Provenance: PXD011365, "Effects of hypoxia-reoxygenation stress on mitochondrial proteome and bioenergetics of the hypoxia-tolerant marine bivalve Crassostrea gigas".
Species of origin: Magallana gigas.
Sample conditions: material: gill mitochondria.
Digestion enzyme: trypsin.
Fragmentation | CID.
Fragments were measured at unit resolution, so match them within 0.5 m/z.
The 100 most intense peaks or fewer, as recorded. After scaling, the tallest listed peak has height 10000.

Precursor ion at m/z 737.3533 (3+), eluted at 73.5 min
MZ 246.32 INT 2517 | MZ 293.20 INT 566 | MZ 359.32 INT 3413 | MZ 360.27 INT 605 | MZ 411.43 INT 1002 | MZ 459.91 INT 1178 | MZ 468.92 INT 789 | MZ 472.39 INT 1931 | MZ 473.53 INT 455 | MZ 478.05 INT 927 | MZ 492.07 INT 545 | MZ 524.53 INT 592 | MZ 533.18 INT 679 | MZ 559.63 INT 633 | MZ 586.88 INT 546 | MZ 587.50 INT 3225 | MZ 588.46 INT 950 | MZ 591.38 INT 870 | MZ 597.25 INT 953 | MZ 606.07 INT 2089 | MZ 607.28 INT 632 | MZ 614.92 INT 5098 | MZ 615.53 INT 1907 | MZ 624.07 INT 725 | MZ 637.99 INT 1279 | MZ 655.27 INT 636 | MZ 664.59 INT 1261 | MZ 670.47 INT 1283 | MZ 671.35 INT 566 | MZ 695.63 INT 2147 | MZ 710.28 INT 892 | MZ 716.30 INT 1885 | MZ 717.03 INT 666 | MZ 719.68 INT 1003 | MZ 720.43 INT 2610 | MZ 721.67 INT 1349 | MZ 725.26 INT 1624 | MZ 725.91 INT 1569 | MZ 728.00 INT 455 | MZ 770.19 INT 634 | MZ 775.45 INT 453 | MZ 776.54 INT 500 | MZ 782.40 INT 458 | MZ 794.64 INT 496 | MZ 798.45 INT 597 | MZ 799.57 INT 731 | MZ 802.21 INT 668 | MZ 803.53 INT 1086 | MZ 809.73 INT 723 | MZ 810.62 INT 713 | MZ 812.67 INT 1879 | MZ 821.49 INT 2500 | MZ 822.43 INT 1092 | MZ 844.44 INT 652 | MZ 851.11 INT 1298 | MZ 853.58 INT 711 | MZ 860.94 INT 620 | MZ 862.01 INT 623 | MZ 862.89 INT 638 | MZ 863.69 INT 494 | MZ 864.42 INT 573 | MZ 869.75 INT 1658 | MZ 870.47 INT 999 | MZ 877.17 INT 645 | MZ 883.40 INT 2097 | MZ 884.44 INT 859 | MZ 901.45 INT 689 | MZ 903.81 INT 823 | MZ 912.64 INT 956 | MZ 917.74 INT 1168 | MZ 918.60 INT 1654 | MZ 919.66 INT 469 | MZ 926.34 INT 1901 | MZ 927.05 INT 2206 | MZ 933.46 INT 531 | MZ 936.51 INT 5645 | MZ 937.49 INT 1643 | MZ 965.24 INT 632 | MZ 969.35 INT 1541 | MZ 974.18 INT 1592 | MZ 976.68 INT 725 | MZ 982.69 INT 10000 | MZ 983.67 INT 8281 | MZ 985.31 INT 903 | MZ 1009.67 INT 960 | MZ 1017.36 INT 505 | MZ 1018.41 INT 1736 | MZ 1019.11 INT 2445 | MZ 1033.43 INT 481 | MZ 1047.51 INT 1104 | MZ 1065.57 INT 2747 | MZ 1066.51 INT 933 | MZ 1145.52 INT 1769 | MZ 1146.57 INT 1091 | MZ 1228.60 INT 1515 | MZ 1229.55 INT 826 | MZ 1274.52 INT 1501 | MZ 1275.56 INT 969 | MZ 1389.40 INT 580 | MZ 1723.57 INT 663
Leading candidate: LKYWEYVYEDSM(+15.99)DLIAR - 99%
PTMs: oxidation on M12; Chemical formula: C102H148N22O31S; Matched intensity: 57%; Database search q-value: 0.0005; Precursor neutral mass: 2209.038 Da
Peak identities: 246.32 y(2) | 359.32 y(3) | 360.27 y(3) iso1 | 411.43 y(7)^2 | 459.91 y(8)-H2O^2 | 468.92 y(8)^2 | 472.39 y(4) | 473.53 y(4) iso1 | 492.07 b(7)^2 | 533.18 y(9)^2 | 587.50 y(5) | 588.46 y(5) iso1 | 591.38 b(4) | 606.07 y(10)-H2O^2 | 614.92 y(10)^2 | 637.99 b(9)^2 | 664.59 y(11)^2 | 695.63 b(10)^2 | 720.43 b(5) | 803.53 b(12)-H2O^2 or y(7)-H2O | 812.67 b(12)^2 | 821.49 y(7) | 822.43 y(7) iso1 | 860.94 b(13)-H2O^2 | 883.40 b(6) | 884.44 b(6) iso1 | 903.81 y(14)^2 | 926.34 b(14)^2 | 936.51 y(8) | 937.49 y(8) iso1 | 974.18 b(15)-H2O^2 | 982.69 b(7) | 985.31 y(15)^2 | 1009.67 b(16)-H2O^2 | 1018.41 b(16)^2 | 1047.51 y(9)-H2O | 1065.57 y(9) | 1066.51 y(9) iso1 | 1145.52 b(8) | 1146.57 b(8) iso1 | 1228.60 y(10) | 1229.55 y(10) iso1